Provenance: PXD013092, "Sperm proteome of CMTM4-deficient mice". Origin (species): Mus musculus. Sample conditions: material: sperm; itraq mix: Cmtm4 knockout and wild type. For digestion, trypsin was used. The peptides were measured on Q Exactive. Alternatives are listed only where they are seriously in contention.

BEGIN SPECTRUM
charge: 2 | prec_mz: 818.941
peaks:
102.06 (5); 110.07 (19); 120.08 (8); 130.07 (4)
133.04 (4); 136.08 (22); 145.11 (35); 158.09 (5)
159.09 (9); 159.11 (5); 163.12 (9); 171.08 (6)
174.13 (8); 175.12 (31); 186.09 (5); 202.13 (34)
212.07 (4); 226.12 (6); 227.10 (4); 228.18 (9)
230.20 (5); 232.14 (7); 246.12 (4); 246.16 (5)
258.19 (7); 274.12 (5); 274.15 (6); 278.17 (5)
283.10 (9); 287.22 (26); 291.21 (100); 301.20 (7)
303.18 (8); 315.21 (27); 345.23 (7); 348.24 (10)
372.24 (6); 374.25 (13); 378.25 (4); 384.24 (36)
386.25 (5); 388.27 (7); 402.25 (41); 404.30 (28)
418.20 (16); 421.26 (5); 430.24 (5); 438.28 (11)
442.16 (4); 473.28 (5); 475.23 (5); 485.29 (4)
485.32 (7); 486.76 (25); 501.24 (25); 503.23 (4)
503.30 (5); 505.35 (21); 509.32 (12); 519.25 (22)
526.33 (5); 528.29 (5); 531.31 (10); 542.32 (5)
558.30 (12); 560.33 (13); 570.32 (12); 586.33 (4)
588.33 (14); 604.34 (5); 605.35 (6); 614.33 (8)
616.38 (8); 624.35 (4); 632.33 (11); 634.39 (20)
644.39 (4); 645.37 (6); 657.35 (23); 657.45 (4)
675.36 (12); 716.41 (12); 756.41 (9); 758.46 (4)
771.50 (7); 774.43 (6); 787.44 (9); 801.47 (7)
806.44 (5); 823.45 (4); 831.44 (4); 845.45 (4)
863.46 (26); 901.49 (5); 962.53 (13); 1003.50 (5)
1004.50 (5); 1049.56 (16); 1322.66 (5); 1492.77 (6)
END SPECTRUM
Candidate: [iTRAQ4plex]-GLSWSVGGDETIK[iTRAQ4plex]
ID confidence: 0.99
Mods: an iTRAQ 4-plex tag on the N-terminus and an iTRAQ 4-plex tag on K13; Molecular formula: C67[13C]6H117N17[15N]2O23; Calculated monoisotopic mass: 1635.8712 Da; Share of listed intensity explained: 52%; Backbone bonds with an ion: 11 of 12; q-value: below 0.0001; Taxon: Mus musculus; Observed mass: 1635.867 Da; Stretches of unproven order: G8-D9
Explained peaks: Imm-E at 102.06, whole tag at 145.11, Imm-W at 159.09, a1 at 174.13, b1 at 202.13, int. SW-28 at 246.12, int. SW at 274.12, a2 at 287.22, y1 at 291.21, b2 at 315.21, a3 at 374.25, b3-18 at 384.24, b3 at 402.25, y2 at 404.30, y3 at 505.35, a4 at 560.33, b4-18 at 570.32, b4 at 588.33, y4-18 at 616.38, y4 at 634.39, b5-18 at 657.35, b5 at 675.36, b6-18 at 756.41, b6 at 774.43, y6 at 806.44, b7 at 831.44, y7-18 at 845.45, y7 at 863.46, y8 at 962.53, b9 at 1003.50, b9 iso1 at 1004.50, y9 at 1049.56, y11 at 1322.66